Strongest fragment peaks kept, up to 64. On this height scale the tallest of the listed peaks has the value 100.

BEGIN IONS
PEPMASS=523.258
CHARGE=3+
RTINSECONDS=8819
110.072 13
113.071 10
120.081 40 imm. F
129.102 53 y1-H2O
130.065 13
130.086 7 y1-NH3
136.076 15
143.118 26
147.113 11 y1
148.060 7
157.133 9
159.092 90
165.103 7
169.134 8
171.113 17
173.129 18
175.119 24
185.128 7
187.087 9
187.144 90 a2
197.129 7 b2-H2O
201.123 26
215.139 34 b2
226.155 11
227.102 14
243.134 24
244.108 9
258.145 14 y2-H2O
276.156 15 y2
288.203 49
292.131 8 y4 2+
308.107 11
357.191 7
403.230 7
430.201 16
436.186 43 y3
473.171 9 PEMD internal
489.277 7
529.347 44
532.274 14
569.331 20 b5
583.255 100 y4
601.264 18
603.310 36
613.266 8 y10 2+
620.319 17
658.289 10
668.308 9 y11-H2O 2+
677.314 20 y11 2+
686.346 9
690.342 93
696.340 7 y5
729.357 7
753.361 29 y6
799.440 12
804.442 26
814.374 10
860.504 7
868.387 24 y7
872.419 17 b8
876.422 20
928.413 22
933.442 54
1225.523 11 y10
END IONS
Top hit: TLKPEMDGLFC[Carbamidomethyl]EK (99%)
Modified residues: carbamidomethylation on C11 | Formula: C68H110N16O22S2 | Monoisotopic mass: 1566.7422 Da | Intensity explained: 40% | Cleavages seen: 10 of 12 | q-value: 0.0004 | Neutral mass: 1566.752 Da

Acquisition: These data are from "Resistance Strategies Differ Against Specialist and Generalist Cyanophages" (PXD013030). Experimental condition: organism: Synechococcus; treatment: cyanophage infection. Digestion protease: trypsin. Which instrument and fragmentation? Q Exactive and HCD.